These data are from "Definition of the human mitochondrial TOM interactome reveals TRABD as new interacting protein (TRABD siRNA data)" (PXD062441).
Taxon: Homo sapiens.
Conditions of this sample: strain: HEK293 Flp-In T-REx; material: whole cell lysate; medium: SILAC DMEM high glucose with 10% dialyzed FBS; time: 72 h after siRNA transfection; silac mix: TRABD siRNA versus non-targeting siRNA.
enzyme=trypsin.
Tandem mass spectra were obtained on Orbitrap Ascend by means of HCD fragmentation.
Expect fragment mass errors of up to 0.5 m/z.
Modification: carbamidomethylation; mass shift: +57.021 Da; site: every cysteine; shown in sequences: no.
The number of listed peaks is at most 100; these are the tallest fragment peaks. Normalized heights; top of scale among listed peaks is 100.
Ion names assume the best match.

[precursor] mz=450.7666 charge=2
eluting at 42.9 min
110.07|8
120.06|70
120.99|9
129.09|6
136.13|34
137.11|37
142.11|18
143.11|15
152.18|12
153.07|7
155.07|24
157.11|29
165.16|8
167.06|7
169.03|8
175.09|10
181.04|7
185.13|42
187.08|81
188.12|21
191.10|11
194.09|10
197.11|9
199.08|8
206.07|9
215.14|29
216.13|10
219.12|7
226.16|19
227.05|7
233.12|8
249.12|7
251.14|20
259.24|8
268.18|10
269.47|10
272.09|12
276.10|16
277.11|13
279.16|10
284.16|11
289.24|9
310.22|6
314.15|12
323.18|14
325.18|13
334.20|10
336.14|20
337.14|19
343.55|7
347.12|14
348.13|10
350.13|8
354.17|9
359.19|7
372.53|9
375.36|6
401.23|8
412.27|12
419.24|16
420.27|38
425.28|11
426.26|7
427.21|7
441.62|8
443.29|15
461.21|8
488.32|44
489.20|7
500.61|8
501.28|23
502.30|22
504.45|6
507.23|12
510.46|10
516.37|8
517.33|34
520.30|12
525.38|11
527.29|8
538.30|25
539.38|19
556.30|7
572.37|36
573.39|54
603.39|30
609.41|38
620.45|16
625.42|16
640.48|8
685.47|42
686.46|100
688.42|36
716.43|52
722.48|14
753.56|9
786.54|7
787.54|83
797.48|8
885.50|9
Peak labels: 787.54 [y7]; 716.43 [y6]; 488.32 [y4]; 185.13 [b2]; 137.11 [y1-H2O]; 136.13 [imm Y]; 603.39 [y5]; 157.11 [a2]; 155.07 [y1]; 325.18 [y3]; 268.18 [y2]; 489.20 [y4 13C]; 167.06 [b2-H2O]
ID: LALDYGIK[Label:13C(6)15N(2)] (moderate); alternatively LAIDYGIK[Label:13C(6)15N(2)] (very low)
Mass alone cannot separate the I and L versions.